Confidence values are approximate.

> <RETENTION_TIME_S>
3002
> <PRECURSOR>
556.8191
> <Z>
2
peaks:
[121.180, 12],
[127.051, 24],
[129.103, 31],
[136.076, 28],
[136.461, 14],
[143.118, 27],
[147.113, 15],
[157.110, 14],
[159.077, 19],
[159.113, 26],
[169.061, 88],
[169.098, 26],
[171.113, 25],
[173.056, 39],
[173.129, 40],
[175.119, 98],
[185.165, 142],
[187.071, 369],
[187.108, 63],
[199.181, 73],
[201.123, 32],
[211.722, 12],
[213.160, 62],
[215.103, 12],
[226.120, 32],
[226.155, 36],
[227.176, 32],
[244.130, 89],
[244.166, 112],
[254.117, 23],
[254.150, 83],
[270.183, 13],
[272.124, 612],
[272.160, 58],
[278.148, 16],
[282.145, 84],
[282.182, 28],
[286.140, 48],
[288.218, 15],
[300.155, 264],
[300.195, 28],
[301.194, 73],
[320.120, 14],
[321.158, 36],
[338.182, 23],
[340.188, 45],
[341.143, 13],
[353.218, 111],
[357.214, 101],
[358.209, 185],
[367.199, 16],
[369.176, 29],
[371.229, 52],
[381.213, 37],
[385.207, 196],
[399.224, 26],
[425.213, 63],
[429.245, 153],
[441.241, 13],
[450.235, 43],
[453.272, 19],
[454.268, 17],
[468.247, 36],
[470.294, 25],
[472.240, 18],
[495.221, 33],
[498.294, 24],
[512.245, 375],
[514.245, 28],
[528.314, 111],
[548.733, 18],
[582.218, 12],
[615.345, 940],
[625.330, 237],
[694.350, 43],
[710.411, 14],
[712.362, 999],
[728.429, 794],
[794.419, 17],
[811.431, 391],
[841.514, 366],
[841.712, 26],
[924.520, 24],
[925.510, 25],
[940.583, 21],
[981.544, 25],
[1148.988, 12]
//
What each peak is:
y(1)	147.113
y(2)	244.166
y(4)	358.209
y(5)	429.245
y(6)	528.314
y(7)	615.345
y(8)	728.429
y(9)	841.514
y(10)	940.583
b(2)	173.056
b(3)	272.124
b(4)	385.207
b(5)	498.294
y(1)-H2O	129.103
y(2)-H2O	226.155
b(3)-H2O	254.117
b(4)-H2O	367.199
a(3)	244.130
a(4)	357.214
a(5)	470.294
int. VA-CO	143.118
int. SV-CO	159.113
int. SV-H2O	169.098
int. VA	171.113
int. IS-CO	173.129
int. VL-CO	185.165
int. SV	187.108
int. LI-CO	199.181
int. IS	201.123
int. VL	213.160
int. DV	215.103
int. LI	227.176
int. ISVA	371.229
Sequence: GDVLISVAGGPK
Certainty: 99%
Calculated monoisotopic mass: 1111.6237 Da
Explained intensity: 51%
Bonds covered: 9 of 11
Protein match: Sex hormone-binding globulin (shbg, Q5MNV9)
Position in protein: 111-122
Species: Dicentrarchus labrax
Measured neutral mass: 1111.624 Da
Looks chimeric with: EGLVSISSYR, 2+, precursor 555.79. Ions: y(1) 175.119, b(2) 187.071, b(3) 300.155, y(2) 338.182, b(4) 399.224, y(3) 425.213, y(4) 512.245, y(5) 625.330, y(6) 712.362, y(7) 811.431, y(8) 924.520

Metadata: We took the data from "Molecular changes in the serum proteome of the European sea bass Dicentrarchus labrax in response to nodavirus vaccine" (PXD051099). Species: Dicentrarchus labrax. Conditions of this sample: material: blood serum. Digestion: trypsin. The mass spectrometer was Orbitrap Exploris 480.